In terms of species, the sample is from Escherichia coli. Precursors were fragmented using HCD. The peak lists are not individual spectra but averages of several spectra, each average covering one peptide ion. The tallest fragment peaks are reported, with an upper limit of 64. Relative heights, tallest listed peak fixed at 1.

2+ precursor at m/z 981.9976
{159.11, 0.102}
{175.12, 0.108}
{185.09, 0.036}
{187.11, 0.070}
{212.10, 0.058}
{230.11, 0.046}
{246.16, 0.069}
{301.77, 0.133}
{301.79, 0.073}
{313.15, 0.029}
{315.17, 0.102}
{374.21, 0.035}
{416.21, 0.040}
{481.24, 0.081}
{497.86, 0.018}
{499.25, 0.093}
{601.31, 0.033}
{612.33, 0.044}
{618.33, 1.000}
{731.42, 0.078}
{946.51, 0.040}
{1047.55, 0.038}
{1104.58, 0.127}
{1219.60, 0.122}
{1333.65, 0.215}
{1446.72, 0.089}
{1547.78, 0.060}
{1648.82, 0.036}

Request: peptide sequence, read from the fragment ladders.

The precursor at m/z 981.9976 with charge 2+ has a neutral mass of 1961.981 Da.

Stepping through the y ions from the C-terminus, beginning from water plus a proton (19.018):
y1 175.12: +156.10 = R
y2 246.16: +71.04 = A
y3 374.21: +128.05 = Q
y5 618.33: +244.12 = a mass that would fit F + P, or L/I + M
y6 731.42: +113.09 = L/I
y8 946.51: +215.09 = a mass that would fit N + T, or Q + S
y9 1047.55: +101.04 = T
y10 1104.58: +57.03 = G
y11 1219.60: +115.02 = possibly D
y12 1333.65: +114.05 = N
y13 1446.72: +113.07 = L/I
y14 1547.78: +101.06 = T
y15 1648.82: +101.04 = T
The last y ion falls 314.17 short of MH+, which corresponds to a mass that would fit K + W

Beginning at a proton (1.007), read the b ions from the N-terminus:
b2 187.11: +186.10 = a mass that would fit S + V
b3 315.17: +128.06 = Q
b4 416.21: +101.04 = T

From these steps alone: <gap 186.10>QTTLN<gap 115.02>GT<gap 215.09>L<gap 244.12>QAR. I and L are not distinguished.

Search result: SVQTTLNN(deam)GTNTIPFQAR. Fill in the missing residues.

- SV: calculated 186.100, observed 186.10
- N(deam): calculated 115.027, observed 115.02
- NT: calculated 215.091, observed 215.09
- PF: calculated 244.121, observed 244.12
Calculated mass 1961.981 Da; observed 1961.981 Da.

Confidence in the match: 99%
Ions assigned: 159.11: a2 | 175.12: y1 | 187.11: b2 | 212.10: internal-QT-H2O | 230.11: internal-QT | 246.16: y2 | 315.17: b3 | 374.21: y3 | 416.21: b4 | 499.25: b5-H2O | 601.31: y5-NH3 | 612.33: b6-H2O | 618.33: y5 | 731.42: y6 | 946.51: y8 | 1047.55: y9 | 1104.58: y10 | 1219.60: y11 | 1333.65: y12 | 1446.72: y13 | 1547.78: y14 | 1648.82: y15